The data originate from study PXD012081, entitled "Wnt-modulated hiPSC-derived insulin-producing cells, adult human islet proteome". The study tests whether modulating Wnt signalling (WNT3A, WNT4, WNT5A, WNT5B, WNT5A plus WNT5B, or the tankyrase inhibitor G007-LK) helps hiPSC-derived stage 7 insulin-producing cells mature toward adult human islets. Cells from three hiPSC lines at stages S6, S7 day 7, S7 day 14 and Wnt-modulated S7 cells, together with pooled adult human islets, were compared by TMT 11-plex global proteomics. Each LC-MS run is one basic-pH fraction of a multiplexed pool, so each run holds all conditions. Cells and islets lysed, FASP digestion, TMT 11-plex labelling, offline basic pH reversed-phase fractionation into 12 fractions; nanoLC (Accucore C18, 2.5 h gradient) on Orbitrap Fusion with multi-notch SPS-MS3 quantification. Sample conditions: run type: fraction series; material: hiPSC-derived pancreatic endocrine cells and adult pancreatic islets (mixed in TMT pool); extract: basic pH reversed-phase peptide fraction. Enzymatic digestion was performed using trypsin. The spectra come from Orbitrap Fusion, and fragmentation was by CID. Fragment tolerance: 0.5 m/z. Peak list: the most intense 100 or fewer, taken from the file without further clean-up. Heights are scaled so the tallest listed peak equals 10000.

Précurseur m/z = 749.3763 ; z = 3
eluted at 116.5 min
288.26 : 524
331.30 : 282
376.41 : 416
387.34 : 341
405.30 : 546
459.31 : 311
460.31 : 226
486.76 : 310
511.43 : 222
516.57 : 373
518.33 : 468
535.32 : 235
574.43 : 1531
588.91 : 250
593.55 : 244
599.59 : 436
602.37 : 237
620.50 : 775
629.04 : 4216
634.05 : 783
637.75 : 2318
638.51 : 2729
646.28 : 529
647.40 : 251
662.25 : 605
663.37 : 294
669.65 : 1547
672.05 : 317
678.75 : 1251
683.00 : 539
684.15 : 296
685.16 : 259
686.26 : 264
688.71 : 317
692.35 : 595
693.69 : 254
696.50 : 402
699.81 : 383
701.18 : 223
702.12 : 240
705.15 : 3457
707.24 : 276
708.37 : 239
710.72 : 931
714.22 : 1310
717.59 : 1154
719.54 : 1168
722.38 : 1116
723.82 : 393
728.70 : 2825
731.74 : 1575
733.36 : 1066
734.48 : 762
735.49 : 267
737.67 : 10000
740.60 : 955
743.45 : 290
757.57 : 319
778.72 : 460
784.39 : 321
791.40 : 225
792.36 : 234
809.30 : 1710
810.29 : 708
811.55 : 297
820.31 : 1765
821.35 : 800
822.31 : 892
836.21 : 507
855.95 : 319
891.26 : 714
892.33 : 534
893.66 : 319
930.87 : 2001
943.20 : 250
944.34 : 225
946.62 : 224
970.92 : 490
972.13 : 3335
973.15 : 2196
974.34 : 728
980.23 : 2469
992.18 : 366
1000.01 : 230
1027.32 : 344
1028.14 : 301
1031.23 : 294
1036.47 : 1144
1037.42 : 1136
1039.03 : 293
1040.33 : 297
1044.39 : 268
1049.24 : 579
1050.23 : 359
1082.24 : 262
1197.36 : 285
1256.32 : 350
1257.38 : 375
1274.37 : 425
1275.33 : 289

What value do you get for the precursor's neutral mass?
2245.107 Da, calculated as (m/z − 1.00728) × 3.

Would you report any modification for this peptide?
Yes, modified as follows: a TMT 6/10/11-plex tag on the N-terminus and oxidation on M5.

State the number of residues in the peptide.
18 residues.

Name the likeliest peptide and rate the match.
[TMT6plex]-TPSFM[Oxidation]YPQGTASSQMVLR (0.99)

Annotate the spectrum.
705.15 is b11-18(2+); 972.13 is b6; 980.23 is b16(2+); 637.75 is y12(2+); 973.15 is b6 13C; 930.87 is b15(2+); 820.31 is y7; 809.30 is b5; 714.22 is b11(2+); 678.75 is b10(2+); 719.54 is y13(2+); 1036.47 is b17(2+); 733.36 is y6; 710.72 is y13-17(2+) or y13-18(2+); 821.35 is y7 13C; 810.29 is b5 13C; 662.25 is b4; 646.28 is y5; 518.33 is y4; 663.37 is b4 13C; 1197.36 is b8; 647.40 is y5 13C

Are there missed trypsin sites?
None were missed.